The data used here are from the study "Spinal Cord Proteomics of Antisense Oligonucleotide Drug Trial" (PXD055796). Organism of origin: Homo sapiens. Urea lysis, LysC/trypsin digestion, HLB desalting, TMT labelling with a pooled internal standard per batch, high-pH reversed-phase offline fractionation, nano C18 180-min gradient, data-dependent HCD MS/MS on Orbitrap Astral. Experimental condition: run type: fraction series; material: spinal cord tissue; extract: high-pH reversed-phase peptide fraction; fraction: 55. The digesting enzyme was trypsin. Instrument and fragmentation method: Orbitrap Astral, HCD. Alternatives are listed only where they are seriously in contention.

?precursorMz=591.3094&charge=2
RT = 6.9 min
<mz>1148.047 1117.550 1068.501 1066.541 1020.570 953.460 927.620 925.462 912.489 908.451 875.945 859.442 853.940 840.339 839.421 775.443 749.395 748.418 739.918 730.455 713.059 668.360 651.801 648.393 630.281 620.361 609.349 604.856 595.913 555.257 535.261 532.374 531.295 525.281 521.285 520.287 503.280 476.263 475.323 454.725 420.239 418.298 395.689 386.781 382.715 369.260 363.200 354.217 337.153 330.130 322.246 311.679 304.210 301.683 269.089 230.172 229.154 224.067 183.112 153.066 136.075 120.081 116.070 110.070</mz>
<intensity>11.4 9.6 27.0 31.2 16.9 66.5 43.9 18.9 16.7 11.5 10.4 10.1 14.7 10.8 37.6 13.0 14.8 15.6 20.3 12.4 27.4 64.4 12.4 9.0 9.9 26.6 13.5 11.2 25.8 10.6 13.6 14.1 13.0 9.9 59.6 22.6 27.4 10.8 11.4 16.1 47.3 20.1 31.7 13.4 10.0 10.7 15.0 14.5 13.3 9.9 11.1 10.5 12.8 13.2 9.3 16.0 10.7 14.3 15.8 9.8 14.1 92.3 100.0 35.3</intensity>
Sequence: (tmtpro)-DTFNGNLP - 98%
Modifications: a TMTpro tag on the N-terminus
Elemental formula: C46[13C]7H81N11[15N]2O17
Calculated mass: 1180.6049 Da
Explained intensity: 40%
Bond coverage: 6 of 7
Protein: Mannose-6-phosphate isomerase (MPI, P34949)
Location: 88-95
Protein's organism: Homo sapiens
Specificity: one end was not made by the enzyme
Annotated peaks: y1 116.070 | F immonium 120.081 | y2 229.154 | b1 420.239 | b2-H2O 503.280 | b2 521.285 | b3 668.360 | b5 839.421 | a6 925.462 | b6 953.460 | b7 1066.541